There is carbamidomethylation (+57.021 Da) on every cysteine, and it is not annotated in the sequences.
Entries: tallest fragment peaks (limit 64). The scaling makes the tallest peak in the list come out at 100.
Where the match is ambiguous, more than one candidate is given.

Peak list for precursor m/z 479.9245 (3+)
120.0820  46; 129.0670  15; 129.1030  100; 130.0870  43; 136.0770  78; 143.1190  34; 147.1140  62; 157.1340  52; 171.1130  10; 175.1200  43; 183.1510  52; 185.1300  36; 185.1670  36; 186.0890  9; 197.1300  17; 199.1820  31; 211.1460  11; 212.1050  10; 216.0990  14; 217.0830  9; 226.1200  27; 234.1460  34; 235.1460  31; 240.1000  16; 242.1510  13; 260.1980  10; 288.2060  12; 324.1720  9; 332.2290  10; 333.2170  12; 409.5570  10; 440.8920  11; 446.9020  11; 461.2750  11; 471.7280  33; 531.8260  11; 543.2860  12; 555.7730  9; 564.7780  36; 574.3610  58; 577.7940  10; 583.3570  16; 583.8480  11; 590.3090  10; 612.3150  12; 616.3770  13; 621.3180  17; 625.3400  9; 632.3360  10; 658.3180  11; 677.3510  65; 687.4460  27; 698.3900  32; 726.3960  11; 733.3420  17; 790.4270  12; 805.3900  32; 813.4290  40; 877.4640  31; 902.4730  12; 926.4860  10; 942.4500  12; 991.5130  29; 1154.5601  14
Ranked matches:
  VPISVHFDHGTTK (0.99)
Modified residues: none
Cleavages seen: 8 of 12
Measured neutral mass: 1436.752 Da
Residues whose order the peaks leave open: S4-V5, H9-T12
Fragment matches:
120.0820  46 [F immonium]; 129.0670  15 [none]; 129.1030  100 [y1-H2O]; 130.0870  43 [y1-NH3]; 136.0770  78 [none]; 143.1190  34 [none]; 147.1140  62 [y1]; 157.1340  52 [none]; 171.1130  10 [none]; 175.1200  43 [none]; 183.1510  52 [none]; 185.1300  36 [none]; 185.1670  36 [none]; 186.0890  9 [none]; 197.1300  17 [b2]; 199.1820  31 [none]; 211.1460  11 [none]; 212.1050  10 [none]; 216.0990  14 [none]; 217.0830  9 [none]; 226.1200  27 [none]; 234.1460  34 [none]; 235.1460  31 [none]; 240.1000  16 [none]; 242.1510  13 [none]; 260.1980  10 [none]; 288.2060  12 [none]; 324.1720  9 [none]; 332.2290  10 [none]; 333.2170  12 [none]; 409.5570  10 [none]; 440.8920  11 [none]; 446.9020  11 [y12^3+]; 461.2750  11 [none]; 471.7280  33 [y8^2+]; 531.8260  11 [none]; 543.2860  12 [y5]; 555.7730  9 [y10-H2O^2+]; 564.7780  36 [y10^2+]; 574.3610  58 [none]; 577.7940  10 [none]; 583.3570  16 [none]; 583.8480  11 [none]; 590.3090  10 [none]; 612.3150  12 [y11-H2O^2+]; 616.3770  13 [none]; 621.3180  17 [y11^2+]; 625.3400  9 [none]; 632.3360  10 [none]; 658.3180  11 [y6]; 677.3510  65 [none]; 687.4460  27 [none]; 698.3900  32 [none]; 726.3960  11 [none]; 733.3420  17 [none]; 790.4270  12 [none]; 805.3900  32 [y7]; 813.4290  40 [none]; 877.4640  31 [b8-H2O]; 902.4730  12 [none]; 926.4860  10 [none]; 942.4500  12 [y8]; 991.5130  29 [none]; 1154.5601  14 [none]

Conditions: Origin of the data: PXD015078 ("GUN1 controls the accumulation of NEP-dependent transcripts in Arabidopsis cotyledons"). Organism(s): Arabidopsis thaliana. Experimental condition: strain: Col-0; genotype: wild type; material: seedlings (cotyledons); treatment: lincomycin; time: 6 days after sowing; extract: soluble protein fraction. Peptides were produced with trypsin as the protease. The measurements were made on Q Exactive.